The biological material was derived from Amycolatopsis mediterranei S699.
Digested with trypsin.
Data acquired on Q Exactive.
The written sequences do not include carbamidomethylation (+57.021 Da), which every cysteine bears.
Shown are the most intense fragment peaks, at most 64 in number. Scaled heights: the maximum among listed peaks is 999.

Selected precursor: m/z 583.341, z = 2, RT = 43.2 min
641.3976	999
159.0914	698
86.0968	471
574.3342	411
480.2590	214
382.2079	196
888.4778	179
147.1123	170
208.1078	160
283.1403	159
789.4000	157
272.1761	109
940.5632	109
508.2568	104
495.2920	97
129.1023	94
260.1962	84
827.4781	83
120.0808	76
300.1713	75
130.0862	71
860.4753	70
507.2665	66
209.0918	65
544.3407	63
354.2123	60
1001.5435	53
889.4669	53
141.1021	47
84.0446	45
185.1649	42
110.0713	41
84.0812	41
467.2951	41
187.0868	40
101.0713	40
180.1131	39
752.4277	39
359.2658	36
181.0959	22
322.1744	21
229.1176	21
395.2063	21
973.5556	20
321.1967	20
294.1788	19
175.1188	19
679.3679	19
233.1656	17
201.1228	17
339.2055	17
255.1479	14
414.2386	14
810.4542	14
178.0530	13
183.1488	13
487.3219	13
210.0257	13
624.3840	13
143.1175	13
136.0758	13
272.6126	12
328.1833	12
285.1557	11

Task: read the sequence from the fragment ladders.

With m/z 583.341 and charge 2+, the precursor has a neutral mass of 1164.667 Da.

y series from the C-terminal end, starting value H2O + H+ (19.018):
y1 147.1123: +128.0945 = K
y2 260.1962: +113.0839 = L/I
y3 359.2658: +99.0696 = V
y4 487.3219: +128.0561 = Q
y5 544.3407: +57.0188 = G
y6 641.3976: +97.0569 = P
y7 827.4781: +186.0805 = W
y8 940.5632: +113.0851 = L/I
From the end of the y ladder to the whole peptide (MH+): 225.11 = a gap that could be P + Q

Stepping through the b ions from the N-terminus, beginning from a proton (1.007):
b? 339.2055: +338.1982 = a stretch that the mass alone does not identify
b? 679.3679: +340.1624 = a stretch that the mass alone does not identify

Combined: <225.11>LWPGQVLK. These steps give only the mass of each gap. Any L could be I.

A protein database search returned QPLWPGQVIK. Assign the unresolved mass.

QP weighs 225.111, for the gap of 225.11.
Calculated mass 1164.666 Da; observed 1164.667 Da.

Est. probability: 0.99
Annotated peaks:
Q-NH3 immonium	84.04
K-NH3 immonium	84.08
L/I immonium	86.10
a1	101.07
y1-H2O	129.10
y1-NH3	130.09
y1	147.11
W immonium	159.09
b2-H2O	208.11
b2-NH3	209.09
y2	260.20
internal-LW-CO	272.18
internal-PGQ	283.14
internal-GQV	285.16
internal-LW	300.17
y6^2	321.20
b3-NH3	322.17
b3	339.21
y3	359.27
internal-PGQV	382.21
y7^2	414.24
y4	487.32
internal-PGQVI	495.29
b4-H2O	507.27
b4-NH3	508.26
y5	544.34
precursor-H2O^2	574.33
y6	641.40
b6	679.37
b7-H2O	789.40
y7-NH3	810.45
y7	827.48
b8-H2O	888.48
b8-NH3	889.47
y8	940.56
b9-H2O	1001.54